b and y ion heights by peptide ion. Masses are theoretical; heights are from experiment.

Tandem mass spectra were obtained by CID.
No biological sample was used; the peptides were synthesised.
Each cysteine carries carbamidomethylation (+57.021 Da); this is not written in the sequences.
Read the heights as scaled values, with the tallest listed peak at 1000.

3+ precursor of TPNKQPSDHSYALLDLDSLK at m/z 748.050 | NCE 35
221.126[3] b4^2, 231.632[5] y4^2, 260.197[29] y2, 285.156[7] b5^2, 288.174[9] y5^2, 313.151[37] b3
347.229[242] y3, 377.198[22] b7^2, 402.229[18] y7^2, 434.712[42] b8^2, 441.246[203] b4, 462.256[97] y4
494.290[130] y9^2, 503.241[258] b9^2, 546.757[273] b10^2, 569.304[291] b5, 575.340[624] y5, 619.337[358] y11^2
628.289[310] b11^2, 663.807[541] b12^2, 666.357[62] b6, 687.867[384] y12^2, 690.367[670] y6, 720.349[1000] b13^2
753.389[13] b7, 776.891[441] b14^2, 788.896[67] y14^2, 803.451[805] y7, 834.405[641] b15^2, 837.423[999] y15^2
868.416[298] b8, 890.947[167] b16^2, 901.452[125] y16^2, 916.535[712] y8, 948.460[427] b17^2, 965.499[479] y17^2
987.572[824] y9, 991.976[208] b18^2, 1005.475[164] b9, 1022.521[343] y18^2, 1048.518[258] b19^2, 1092.507[18] b10
1150.635[579] y10, 1237.667[401] y11, 1255.570[12] b11, 1326.607[13] b12, 1374.726[35] y12, 1439.691[10] b13
1489.753[7] y13, 1667.802[2] b15, 1673.838[22] y15

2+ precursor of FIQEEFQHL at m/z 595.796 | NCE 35
261.160[372] b2, 269.161[117] y2, 337.169[18] y5^2, 389.218[326] b3, 397.219[129] y3, 465.719[824] y7^2
518.261[186] b4, 522.261[173] y8^2, 530.248[476] b8^2, 544.288[500] y4, 647.304[224] b5, 673.330[300] y5
794.372[76] b6, 802.373[735] y6, 922.430[78] b7, 930.432[1000] y7, 1043.516[32] y8, 1059.489[21] b8

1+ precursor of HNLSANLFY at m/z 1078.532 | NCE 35
329.150[7] y2, 365.193[54] b3, 442.234[9] y3, 452.225[45] b4, 523.262[76] b5, 556.277[12] y4
627.314[9] y5, 637.305[197] b6, 714.346[29] y6, 750.389[624] b7, 827.430[65] y7, 897.458[1000] b8
941.473[49] y8

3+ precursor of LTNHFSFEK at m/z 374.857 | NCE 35
147.113[16] y1, 212.116[1] y3^2, 215.139[66] b2, 233.624[15] b4^2, 276.155[3] y2, 307.158[13] b5^2
329.166[31] y5^2, 329.182[31] b3, 350.674[7] b6^2, 397.695[30] y6^2, 423.224[21] y3, 424.208[7] b7^2
454.717[608] y7^2, 466.241[26] b4, 488.730[26] b8^2, 505.241[1000] y8^2, 510.256[320] y4, 613.309[1] b5
657.324[29] y5, 700.341[2] b6, 794.383[7] y6, 847.410[3] b7, 908.426[1] y7

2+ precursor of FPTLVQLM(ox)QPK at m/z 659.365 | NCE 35
244.166[107] y2, 245.128[78] b2, 346.176[106] b3, 372.224[92] y3, 430.239[73] y7^2, 459.260[150] b4
486.781[23] y8^2, 519.260[358] y4, 537.305[127] y9^2, 558.329[271] b5, 585.831[749] y10^2, 632.344[452] y5
686.387[152] b6, 760.402[1000] y6, 799.471[123] b7, 859.471[892] y7, 946.507[91] b8, 972.555[304] y8
1073.602[356] y9, 1074.565[376] b9, 1170.655[36] y10, 1171.618[17] b10

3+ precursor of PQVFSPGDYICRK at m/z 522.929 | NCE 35
147.113[1] y1, 152.111[1] y2^2, 226.119[311] b2, 232.126[6] y3^2, 288.668[28] y4^2, 303.214[22] y2
325.187[114] b3, 370.200[265] y5^2, 427.713[43] y6^2, 456.224[19] y7^2, 463.245[167] y3, 472.255[44] b4
504.750[343] y8^2, 548.266[162] y9^2, 559.287[64] b5, 576.329[105] y4, 621.800[357] y10^2, 656.340[9] b6
671.335[1000] y11^2, 710.838[18] b12^2, 713.362[14] b7, 735.364[292] y12^2, 739.392[99] y5, 828.389[100] b8
854.419[16] y6, 911.440[25] y7, 991.452[26] b9, 1008.493[51] y8, 1095.525[21] y9, 1104.536[2] b10
1242.594[5] y10

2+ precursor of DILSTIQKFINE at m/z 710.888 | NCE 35
229.118[47] b2, 262.103[290] y2, 342.202[70] b3, 375.187[69] y3, 429.234[49] b4, 446.250[11] y7^2
450.263[26] b8^2, 522.256[74] y4, 523.798[98] b9^2, 530.282[70] b5, 540.290[29] y9^2, 580.340[248] b10^2
596.832[490] y10^2, 637.361[551] b11^2, 643.366[122] b6, 650.351[154] y5, 653.374[68] y11^2, 771.425[74] b7
778.409[218] y6, 891.493[241] y7, 899.520[102] b8, 992.541[177] y8, 1046.588[271] b9, 1079.573[136] y9
1159.672[1000] b10, 1192.657[17] y10, 1273.715[58] b11